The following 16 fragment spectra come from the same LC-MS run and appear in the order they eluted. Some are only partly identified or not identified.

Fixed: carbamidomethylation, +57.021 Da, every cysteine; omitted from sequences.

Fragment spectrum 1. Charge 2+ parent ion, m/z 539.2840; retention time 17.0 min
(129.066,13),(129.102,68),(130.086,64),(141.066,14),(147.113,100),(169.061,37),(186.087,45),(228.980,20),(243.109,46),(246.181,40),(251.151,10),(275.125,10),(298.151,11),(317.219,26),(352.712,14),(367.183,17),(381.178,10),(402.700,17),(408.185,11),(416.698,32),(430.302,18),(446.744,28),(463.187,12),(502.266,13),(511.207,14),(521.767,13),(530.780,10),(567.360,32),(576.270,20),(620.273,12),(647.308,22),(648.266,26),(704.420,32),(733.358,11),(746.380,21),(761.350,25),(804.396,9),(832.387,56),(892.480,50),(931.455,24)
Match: GQGMHHLAVK - 99%
Bonds covered: 8 of 9
Precursor neutral mass: 1076.553 Da
Stretches of unproven order: G1-Q2
Annotated peaks: 129.102 (y1-18) | 130.086 (y1-17) | 147.113 (y1) | 169.061 (b2-17) | 186.087 (b2) | 243.109 (b3) | 246.181 (y2) | 251.151 (int. HL) | 275.125 (int. HH) | 317.219 (y3) | 352.712 (y6^2) | 381.178 (b7^2) | 408.185 (b8-17^2) | 416.698 (b8^2) | 430.302 (y4) | 446.744 (y8^2) | 463.187 (int. GMHH) | 511.207 (b5) | 567.360 (y5) | 620.273 (a6) | 648.266 (b6) | 704.420 (y6) | 733.358 (a7) | 761.350 (b7) | 804.396 (a8) | 832.387 (b8) | 892.480 (y8) | 931.455 (b9)

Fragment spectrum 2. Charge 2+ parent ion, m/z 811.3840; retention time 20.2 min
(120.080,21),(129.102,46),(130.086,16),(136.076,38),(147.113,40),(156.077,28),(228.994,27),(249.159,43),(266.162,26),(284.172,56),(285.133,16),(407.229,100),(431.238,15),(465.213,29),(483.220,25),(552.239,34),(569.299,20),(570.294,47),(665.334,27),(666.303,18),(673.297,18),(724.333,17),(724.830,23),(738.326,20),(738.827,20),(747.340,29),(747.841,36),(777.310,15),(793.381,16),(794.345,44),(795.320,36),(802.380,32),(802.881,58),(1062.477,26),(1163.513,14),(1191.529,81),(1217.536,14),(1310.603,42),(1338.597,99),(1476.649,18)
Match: YLQENREEEFHK - 90%
Bonds covered: 5 of 11
Precursor neutral mass: 1620.753 Da
Stretches of unproven order: Y1-Q3, E4-E8
Annotated peaks: 120.080 (immonium F) | 129.102 (y1-18) | 130.086 (y1-17) | 136.076 (immonium Y) | 147.113 (y1) | 249.159 (a2) | 266.162 (y2-18) | 284.172 (y2) | 285.133 (int. FH) | 431.238 (y3) | 738.326 (b11^2) | 738.827 (b11^2 iso1) | 802.380 (parent-18^2) | 802.881 (parent-17^2) | 1062.477 (b8) | 1191.529 (b9) | 1217.536 (y9) | 1310.603 (a10) | 1338.597 (b10)

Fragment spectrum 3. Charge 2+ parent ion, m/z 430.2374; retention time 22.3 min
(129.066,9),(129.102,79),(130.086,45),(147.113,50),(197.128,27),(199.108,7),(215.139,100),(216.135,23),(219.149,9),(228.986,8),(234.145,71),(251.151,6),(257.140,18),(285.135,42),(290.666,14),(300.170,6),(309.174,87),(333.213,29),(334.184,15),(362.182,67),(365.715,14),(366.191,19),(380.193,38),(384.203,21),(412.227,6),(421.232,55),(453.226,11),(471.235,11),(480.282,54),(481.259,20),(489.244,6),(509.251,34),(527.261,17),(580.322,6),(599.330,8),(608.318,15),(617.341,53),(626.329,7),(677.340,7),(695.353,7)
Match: EIHFVSK - 99%
Bonds covered: 6 of 6
Precursor neutral mass: 858.460 Da
Stretches of unproven order: none
Annotated peaks: 129.102 (y1-18) | 130.086 (y1-17) | 147.113 (y1) | 215.139 (a2) | 216.135 (y2-18) | 234.145 (y2) | 251.151 (int. IH) | 257.140 (int. HF-28) | 285.135 (int. HF) | 300.170 (y5-18^2) | 309.174 (y5^2) | 333.213 (y3) | 362.182 (b3-18) | 365.715 (y6^2) | 380.193 (b3) | 384.203 (int. HFV) | 421.232 (parent-18^2) | 471.235 (int. HFVS) | 480.282 (y4) | 509.251 (b4-18) | 527.261 (b4) | 599.330 (y5-18) | 608.318 (b5-18) | 617.341 (y5) | 626.329 (b5) | 695.353 (b6-18)

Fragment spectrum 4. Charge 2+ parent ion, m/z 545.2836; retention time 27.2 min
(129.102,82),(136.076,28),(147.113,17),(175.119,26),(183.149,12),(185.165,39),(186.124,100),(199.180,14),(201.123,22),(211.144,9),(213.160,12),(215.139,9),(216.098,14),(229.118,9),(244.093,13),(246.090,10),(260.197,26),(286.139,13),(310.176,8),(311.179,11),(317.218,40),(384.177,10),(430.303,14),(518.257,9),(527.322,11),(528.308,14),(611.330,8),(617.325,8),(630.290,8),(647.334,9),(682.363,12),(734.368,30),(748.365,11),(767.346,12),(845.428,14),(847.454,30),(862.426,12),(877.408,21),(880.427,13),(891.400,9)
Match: VIEMVENQK - 99%
Bonds covered: 5 of 8
Precursor neutral mass: 1088.553 Da
Stretches of unproven order: V1-I2, E6-Q8
Annotated peaks: 129.102 (y1-18) | 147.113 (y1) | 185.165 (a2) | 213.160 (b2) | 518.257 (y4) | 617.325 (y5) | 748.365 (y6) | 877.408 (y7)

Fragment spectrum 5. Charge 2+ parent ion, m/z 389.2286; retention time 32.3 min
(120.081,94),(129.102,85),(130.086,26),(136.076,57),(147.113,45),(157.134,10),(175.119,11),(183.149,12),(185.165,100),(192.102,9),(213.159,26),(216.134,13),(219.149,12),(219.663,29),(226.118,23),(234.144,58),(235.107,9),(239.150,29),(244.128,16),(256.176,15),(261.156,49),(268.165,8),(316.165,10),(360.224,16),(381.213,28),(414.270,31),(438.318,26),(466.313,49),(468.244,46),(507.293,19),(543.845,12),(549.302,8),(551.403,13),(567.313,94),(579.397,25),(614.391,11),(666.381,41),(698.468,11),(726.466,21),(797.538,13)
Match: YTVPGIK - 90%
Bonds covered: 3 of 6
Precursor neutral mass: 776.443 Da
Stretches of unproven order: T2-V3, P4-I6
Annotated peaks: 129.102 (y1-18) | 130.086 (y1-17) | 136.076 (immonium Y) | 147.113 (y1) | 414.270 (y4) | 614.391 (y6)

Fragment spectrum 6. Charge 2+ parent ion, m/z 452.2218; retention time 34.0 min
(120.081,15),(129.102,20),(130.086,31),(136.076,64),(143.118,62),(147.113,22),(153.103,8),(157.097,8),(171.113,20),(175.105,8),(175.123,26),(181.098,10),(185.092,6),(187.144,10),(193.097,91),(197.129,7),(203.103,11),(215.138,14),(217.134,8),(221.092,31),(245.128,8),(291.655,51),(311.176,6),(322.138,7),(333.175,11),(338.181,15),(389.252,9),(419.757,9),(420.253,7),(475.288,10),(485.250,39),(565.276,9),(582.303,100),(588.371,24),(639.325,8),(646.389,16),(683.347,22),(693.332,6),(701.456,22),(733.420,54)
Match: GYTPFYR - 90%
Bonds covered: 4 of 6
Precursor neutral mass: 902.429 Da
Stretches of unproven order: G1-Y2, Y6-R7
Annotated peaks: 120.081 (immonium F) | 136.076 (immonium Y) | 193.097 (a2) | 217.134 (int. PF-28) | 221.092 (b2) | 245.128 (int. PF) | 291.655 (y4^2) | 322.138 (b3) | 333.175 (y5-18^2) | 338.181 (y2) | 485.250 (y3) | 565.276 (y4-17) | 582.303 (y4) | 683.347 (y5)

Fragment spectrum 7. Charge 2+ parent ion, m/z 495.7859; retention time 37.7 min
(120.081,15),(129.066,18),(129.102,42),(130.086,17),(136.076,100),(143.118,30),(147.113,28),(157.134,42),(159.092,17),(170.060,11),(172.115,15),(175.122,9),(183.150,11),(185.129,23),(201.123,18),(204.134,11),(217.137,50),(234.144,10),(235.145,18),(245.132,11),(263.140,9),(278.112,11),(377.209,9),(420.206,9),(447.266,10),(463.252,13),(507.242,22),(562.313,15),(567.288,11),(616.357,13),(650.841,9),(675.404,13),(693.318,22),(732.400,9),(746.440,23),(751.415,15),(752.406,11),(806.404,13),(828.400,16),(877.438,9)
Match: MLALVTGASK - 99%
Bonds covered: 5 of 9
Precursor neutral mass: 989.557 Da
Stretches of unproven order: M1-L2, L4-V5, T6-A8
Annotated peaks: 129.102 (y1-18) | 130.086 (y1-17) | 147.113 (y1) | 217.137 (a2) | 234.144 (y2) | 245.132 (b2) | 463.252 (y5) | 675.404 (y7) | 746.440 (y8)

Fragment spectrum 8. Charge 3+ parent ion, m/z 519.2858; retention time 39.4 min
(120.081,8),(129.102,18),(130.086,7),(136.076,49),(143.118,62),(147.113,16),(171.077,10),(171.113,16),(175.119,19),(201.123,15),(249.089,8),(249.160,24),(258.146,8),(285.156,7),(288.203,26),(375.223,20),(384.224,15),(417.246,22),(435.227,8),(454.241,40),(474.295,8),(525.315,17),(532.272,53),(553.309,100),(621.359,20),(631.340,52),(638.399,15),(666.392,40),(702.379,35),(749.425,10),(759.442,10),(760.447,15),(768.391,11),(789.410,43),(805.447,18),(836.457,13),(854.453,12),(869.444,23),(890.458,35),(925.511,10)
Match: ARPEVITSAVDEIR - 99%
Bonds covered: 10 of 13
Precursor neutral mass: 1554.836 Da
Stretches of unproven order: A1-E4
Annotated peaks: 143.118 (int. AV-28) | 171.113 (int. AV) | 175.119 (y1) | 258.146 (int. SAV) | 288.203 (y2) | 375.223 (b7-18^2) | 384.224 (b7^2) | 417.246 (y3) | 454.241 (b4) | 525.315 (a5) | 532.272 (y4) | 553.309 (b5) | 631.340 (y5) | 638.399 (a6) | 666.392 (b6) | 702.379 (y6) | 749.425 (b7-18) | 789.410 (y7) | 836.457 (b8-18) | 890.458 (y8) | 925.511 (b9)

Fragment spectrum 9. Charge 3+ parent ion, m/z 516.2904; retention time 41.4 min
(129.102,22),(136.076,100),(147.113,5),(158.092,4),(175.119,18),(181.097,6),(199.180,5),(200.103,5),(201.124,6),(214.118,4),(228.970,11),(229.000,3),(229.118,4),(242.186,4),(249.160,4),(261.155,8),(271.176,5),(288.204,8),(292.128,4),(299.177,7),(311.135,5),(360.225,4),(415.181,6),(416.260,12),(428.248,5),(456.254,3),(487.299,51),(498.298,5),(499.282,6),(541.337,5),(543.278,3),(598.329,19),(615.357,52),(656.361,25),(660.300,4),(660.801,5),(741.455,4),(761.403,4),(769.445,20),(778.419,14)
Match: LKGEIDLYQAQLR - 99%
Bonds covered: 10 of 12
Precursor neutral mass: 1545.849 Da
Stretches of unproven order: L1-K2, G3-E4
Annotated peaks: 136.076 (immonium Y) | 158.092 (y1-17) | 175.119 (y1) | 200.103 (int. QA) | 201.124 (int. ID-28) | 229.118 (int. ID) | 242.186 (b2) | 271.176 (y2-17) | 288.204 (y2) | 292.128 (int. YQ) | 415.181 (int. GEID) | 416.260 (y3) | 428.248 (b4) | 487.299 (y4) | 541.337 (b5) | 598.329 (y5-17) | 615.357 (y5) | 656.361 (b6) | 741.455 (a7) | 761.403 (y6-17) | 769.445 (b7) | 778.419 (y6)

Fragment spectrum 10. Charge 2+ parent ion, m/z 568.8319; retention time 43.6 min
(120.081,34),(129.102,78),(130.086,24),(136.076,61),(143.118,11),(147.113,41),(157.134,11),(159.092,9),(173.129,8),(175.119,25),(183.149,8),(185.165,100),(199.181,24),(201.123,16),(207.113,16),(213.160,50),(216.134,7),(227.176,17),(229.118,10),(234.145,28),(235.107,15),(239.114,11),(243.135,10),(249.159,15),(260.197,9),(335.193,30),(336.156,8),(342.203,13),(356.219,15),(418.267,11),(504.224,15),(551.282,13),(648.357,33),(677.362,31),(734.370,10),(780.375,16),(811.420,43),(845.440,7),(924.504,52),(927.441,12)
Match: LVIYTESALK - 99%
Bonds covered: 6 of 9
Precursor neutral mass: 1135.649 Da
Stretches of unproven order: L1-V2, T5-E6, S7-A8
Annotated peaks: 129.102 (y1-18) | 130.086 (y1-17) | 136.076 (immonium Y) | 147.113 (y1) | 185.165 (a2) | 213.160 (b2) | 260.197 (y2) | 418.267 (y4) | 648.357 (y6) | 811.420 (y7) | 924.504 (y8)

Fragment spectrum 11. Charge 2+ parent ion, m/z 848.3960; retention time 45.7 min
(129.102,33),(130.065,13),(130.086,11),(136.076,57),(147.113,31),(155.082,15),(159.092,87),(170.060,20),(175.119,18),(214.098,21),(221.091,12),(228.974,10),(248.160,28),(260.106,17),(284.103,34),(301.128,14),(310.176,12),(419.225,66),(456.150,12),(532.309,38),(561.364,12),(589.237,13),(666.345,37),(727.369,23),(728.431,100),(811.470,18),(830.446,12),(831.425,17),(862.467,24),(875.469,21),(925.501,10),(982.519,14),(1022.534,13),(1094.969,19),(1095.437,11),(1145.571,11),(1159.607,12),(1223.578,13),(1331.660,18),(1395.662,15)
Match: WNGDSNFM(ox)PVIGNTK - 99%
Bonds covered: 8 of 14
Precursor neutral mass: 1694.777 Da
Stretches of unproven order: W1-N2, G3-N6, P9-V10, G12-N13
Annotated peaks: 129.102 (y1-18) | 130.086 (y1-17) | 147.113 (y1) | 159.092 (immonium W) | 248.160 (y2) | 284.103 (b2-17) | 301.128 (b2) | 419.225 (y4) | 456.150 (b4-17) | 532.309 (y5) | 728.431 (y7) | 811.470 (y8-64) | 875.469 (y8) | 1022.534 (y9) | 1159.607 (y11-64) | 1331.660 (y13-64) | 1395.662 (y13)

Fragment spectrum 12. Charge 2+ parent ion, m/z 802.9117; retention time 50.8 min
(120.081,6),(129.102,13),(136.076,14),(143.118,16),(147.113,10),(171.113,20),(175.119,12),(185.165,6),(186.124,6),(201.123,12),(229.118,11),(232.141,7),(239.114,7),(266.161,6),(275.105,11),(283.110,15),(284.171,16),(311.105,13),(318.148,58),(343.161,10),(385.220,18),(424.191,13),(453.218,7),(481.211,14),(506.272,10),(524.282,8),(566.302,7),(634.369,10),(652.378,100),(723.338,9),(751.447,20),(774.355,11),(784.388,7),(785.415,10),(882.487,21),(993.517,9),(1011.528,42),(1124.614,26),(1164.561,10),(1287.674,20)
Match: AVM(ox)YLEMVPGITHK - 99%
Bonds covered: 10 of 13
Precursor neutral mass: 1603.809 Da
Stretches of unproven order: A1-V2, P9-I11
Annotated peaks: 129.102 (y1-18) | 136.076 (immonium Y) | 143.118 (a2) | 147.113 (y1) | 171.113 (b2) | 239.114 (int. TH) | 266.161 (y2-18) | 283.110 (int. M(ox)Y-28) | 284.171 (y2) | 311.105 (int. M(ox)Y) | 318.148 (b3) | 385.220 (y3) | 424.191 (int. M(ox)YL) | 453.218 (a4) | 481.211 (b4) | 506.272 (y9^2) | 634.369 (y6-18) | 652.378 (y6) | 723.338 (b6) | 751.447 (y7) | 882.487 (y8) | 993.517 (y9-18) | 1011.528 (y9) | 1124.614 (y10) | 1287.674 (y11)

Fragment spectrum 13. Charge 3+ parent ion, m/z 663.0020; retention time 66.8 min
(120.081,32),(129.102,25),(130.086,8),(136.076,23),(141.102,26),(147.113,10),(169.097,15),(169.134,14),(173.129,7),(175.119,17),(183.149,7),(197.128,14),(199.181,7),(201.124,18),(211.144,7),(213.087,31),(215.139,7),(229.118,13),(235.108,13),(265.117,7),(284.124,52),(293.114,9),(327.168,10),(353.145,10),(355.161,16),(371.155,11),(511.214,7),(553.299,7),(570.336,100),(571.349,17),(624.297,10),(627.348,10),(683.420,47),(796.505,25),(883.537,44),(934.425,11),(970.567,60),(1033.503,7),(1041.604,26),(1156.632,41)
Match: DFPVIFVNTGEHVDELR - 60%
Precursor neutral mass: 1985.984 Da
Annotated peaks: 120.081 (immonium F) | 175.119 (y1) | 235.108 (a2)

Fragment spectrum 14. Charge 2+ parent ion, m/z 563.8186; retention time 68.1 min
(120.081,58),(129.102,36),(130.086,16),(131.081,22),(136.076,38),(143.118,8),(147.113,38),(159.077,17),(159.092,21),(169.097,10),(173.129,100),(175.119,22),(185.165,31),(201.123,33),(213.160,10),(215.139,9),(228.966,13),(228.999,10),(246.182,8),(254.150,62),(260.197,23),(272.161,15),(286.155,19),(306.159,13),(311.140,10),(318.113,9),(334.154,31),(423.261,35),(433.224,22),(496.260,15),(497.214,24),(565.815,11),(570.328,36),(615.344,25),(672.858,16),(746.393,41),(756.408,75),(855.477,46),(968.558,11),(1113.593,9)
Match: ASLVWFYLK - 99%
Bonds covered: 7 of 8
Precursor neutral mass: 1125.623 Da
Stretches of unproven order: A1-S2
Annotated peaks: 120.081 (immonium F) | 129.102 (y1-18) | 130.086 (y1-17) | 131.081 (a2) | 136.076 (immonium Y) | 147.113 (y1) | 159.077 (b2) | 159.092 (immonium W) | 173.129 (int. SL-28) | 185.165 (int. LV-28) | 201.123 (int. SL) | 213.160 (int. LV) | 254.150 (b3-18) | 260.197 (y2) | 272.161 (b3) | 286.155 (int. VW) | 306.159 (int. WF-28) | 311.140 (int. FY) | 334.154 (int. WF) | 423.261 (y3) | 433.224 (int. VWF) | 570.328 (y4) | 756.408 (y5) | 855.477 (y6) | 968.558 (y7)

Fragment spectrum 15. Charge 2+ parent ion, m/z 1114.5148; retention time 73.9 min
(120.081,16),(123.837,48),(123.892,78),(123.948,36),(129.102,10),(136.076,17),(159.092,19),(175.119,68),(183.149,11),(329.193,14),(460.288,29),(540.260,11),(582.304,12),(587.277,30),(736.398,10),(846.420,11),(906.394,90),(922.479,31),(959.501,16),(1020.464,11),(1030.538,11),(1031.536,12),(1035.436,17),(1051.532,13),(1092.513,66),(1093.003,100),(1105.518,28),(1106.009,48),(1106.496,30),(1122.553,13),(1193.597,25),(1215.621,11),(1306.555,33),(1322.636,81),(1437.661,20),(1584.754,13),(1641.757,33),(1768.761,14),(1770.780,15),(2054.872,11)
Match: TAREEGFDEAAEWFETLAR - 99%
Bonds covered: 12 of 18
Precursor neutral mass: 2227.015 Da
Stretches of unproven order: T1-R3, G6-F7, F14-E15, T16-A18
Annotated peaks: 120.081 (immonium F) | 159.092 (immonium W) | 175.119 (y1) | 329.193 (b3) | 460.288 (y4) | 587.277 (b5) | 736.398 (y6) | 906.394 (b8) | 922.479 (y7) | 1035.436 (b9) | 1051.532 (y8) | 1105.518 (parent-18^2) | 1106.009 (parent-17^2) | 1122.553 (y9) | 1193.597 (y10) | 1306.555 (b12) | 1322.636 (y11) | 1437.661 (y12) | 1641.757 (y14) | 1768.761 (b15) | 1770.780 (y15)

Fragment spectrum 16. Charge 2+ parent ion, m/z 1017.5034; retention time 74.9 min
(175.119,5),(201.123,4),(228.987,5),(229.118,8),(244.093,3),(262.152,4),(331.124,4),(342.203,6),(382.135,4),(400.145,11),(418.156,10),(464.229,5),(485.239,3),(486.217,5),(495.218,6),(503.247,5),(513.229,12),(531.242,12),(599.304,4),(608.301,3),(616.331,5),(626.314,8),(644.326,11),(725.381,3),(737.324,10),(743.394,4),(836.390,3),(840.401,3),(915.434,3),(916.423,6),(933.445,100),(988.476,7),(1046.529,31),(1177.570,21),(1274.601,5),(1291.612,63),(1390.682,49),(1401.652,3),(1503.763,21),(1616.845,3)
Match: SSGADLLVNMLPVGSEMASR - 99%
Bonds covered: 12 of 19
Precursor neutral mass: 2032.992 Da
Stretches of unproven order: S1-D5, G14-E16, M17-A18
Annotated peaks: 175.119 (y1) | 201.123 (int. DL-28) | 229.118 (int. DL) | 244.093 (int. GAD) | 262.152 (y2) | 331.124 (int. SGAD) | 342.203 (int. DLL) | 400.145 (b5-18) | 418.156 (b5) | 464.229 (y4) | 503.247 (a6) | 513.229 (b6-18) | 531.242 (b6) | 616.331 (a7) | 626.314 (b7-18) | 644.326 (b7) | 725.381 (b8-18) | 737.324 (y7) | 743.394 (b8) | 836.390 (y8) | 840.401 (b9-17) | 915.434 (y9-18) | 916.423 (y9-17) | 933.445 (y9) | 988.476 (b10) | 1046.529 (y10) | 1177.570 (y11) | 1291.612 (y12) | 1390.682 (y13) | 1503.763 (y14) | 1616.845 (y15)

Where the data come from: Sample details: organism: Metallosphaera javensis and Candidatus Micrarchaeota ARM-1; material: whole cells; treatment: co-culture with symbiont ARM-1. Protease for the digest: trypsin. MS2 spectra: HCD, acquired on Orbitrap Exploris 480.